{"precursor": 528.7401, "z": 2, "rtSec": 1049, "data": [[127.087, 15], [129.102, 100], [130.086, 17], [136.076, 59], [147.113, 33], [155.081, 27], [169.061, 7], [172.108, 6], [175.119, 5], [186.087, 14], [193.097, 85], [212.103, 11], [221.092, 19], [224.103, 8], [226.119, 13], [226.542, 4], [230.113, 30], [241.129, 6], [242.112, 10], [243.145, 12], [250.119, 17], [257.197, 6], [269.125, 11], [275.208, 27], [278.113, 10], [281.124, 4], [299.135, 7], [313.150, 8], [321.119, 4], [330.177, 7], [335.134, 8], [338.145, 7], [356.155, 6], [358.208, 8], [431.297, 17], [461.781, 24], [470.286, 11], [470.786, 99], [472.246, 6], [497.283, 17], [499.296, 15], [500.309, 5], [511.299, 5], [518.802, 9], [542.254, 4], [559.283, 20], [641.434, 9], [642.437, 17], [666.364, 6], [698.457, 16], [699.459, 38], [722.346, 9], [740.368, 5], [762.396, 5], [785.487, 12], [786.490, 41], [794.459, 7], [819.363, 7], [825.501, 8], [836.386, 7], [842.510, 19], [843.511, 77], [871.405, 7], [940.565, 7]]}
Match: GYNYSNKPN, 90%
Modifications: none | Chemical formula: C46H65N13O16 | Error: -1.5 ppm | Share of listed intensity explained: 24% | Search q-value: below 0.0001 | Protein: Beta-glucosidase-like glycosyl hydrolase (Ferpe_0440, H9UAN7) | Position in protein: 313-321 | Species: Fervidobacterium pennivorans | Residues the ladder does not order: G1-Y2, S5-N6, P8-N9
Ions assigned: 193.097 -> a2, 136.076 -> immonium Y, 230.113 -> y2, 559.283 -> y5, 221.092 -> b2, 212.103 -> y2-H2O, 722.346 -> y6, 335.134 -> b3, 358.208 -> y3, 819.363 -> y7-NH3, 836.386 -> y7, 330.177 -> int. SNK, 542.254 -> y5-NH3

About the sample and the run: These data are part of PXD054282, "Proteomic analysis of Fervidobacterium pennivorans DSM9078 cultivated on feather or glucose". Organism(s): Fervidobacterium pennivorans DSM 9078. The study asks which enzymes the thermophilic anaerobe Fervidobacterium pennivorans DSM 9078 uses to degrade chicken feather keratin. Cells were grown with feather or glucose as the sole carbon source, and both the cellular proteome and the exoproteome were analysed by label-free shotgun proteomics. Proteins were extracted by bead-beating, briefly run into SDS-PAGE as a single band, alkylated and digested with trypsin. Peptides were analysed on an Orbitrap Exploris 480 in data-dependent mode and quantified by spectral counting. Experimental condition: strain: DSM 9078; genome: CP003260. Digestion: trypsin. MS used: Orbitrap Exploris 480.